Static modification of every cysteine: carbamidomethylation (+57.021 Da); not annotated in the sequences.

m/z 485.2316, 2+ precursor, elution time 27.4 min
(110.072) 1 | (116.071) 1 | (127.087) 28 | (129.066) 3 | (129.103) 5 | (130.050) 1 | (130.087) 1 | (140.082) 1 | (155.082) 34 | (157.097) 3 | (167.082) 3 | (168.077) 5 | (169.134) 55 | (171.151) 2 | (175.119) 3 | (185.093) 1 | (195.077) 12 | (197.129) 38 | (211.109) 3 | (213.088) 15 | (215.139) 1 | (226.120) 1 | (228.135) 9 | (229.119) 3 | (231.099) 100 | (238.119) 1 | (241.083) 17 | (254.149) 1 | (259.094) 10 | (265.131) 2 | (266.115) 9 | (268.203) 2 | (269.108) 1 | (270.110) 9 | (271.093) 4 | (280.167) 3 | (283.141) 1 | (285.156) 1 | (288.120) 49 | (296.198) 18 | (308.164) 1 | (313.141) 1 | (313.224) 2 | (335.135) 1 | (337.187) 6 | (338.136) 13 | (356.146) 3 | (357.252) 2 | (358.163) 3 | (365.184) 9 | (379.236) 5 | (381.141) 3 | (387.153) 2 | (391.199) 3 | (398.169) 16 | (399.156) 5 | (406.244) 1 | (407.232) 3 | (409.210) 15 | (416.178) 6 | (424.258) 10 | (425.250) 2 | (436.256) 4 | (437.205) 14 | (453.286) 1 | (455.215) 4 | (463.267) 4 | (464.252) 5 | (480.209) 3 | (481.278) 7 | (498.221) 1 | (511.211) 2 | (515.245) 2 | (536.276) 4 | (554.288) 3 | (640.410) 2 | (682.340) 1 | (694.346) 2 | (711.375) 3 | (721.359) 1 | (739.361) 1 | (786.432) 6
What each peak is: 127.09 = int(GP-CO) | 155.08 = int(GP) | 169.13 = int(PV-CO) | 197.13 = int(PV) | 213.09 = y2-H2O | 228.14 = int(VQ) | 231.10 = y2 | 241.08 = b2-H2O | 259.09 = b2 | 270.11 = y3-H2O | 283.14 = int(QGP) | 285.16 = int(VQG) | 288.12 = y3 | 296.20 = int(PVV) | 338.14 = b3-H2O | 356.15 = b3 | 398.17 = y4-H2O | 399.16 = y4-NH3 | 416.18 = y4 | 424.26 = int(PVVQ) | 437.21 = b4-H2O | 455.22 = b4 | 481.28 = int(PVVQG) | 498.22 = y5-NH3 | 515.25 = y5 | 536.28 = b5-H2O | 554.29 = b5 | 682.34 = b6 | 694.35 = y7-NH3 | 711.38 = y7 | 721.36 = b7-H2O | 739.36 = b7
Peptide call: EEPVVQGPD (99%)
Modifications: none
Theoretical neutral mass: 968.4451 Da
Bonds covered: 6 of 8
Species: Homo sapiens
Measured neutral mass: 968.449 Da
Order not shown by the fragments: P8-D9

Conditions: The analysed material came from Homo sapiens. Fragmentation: HCD.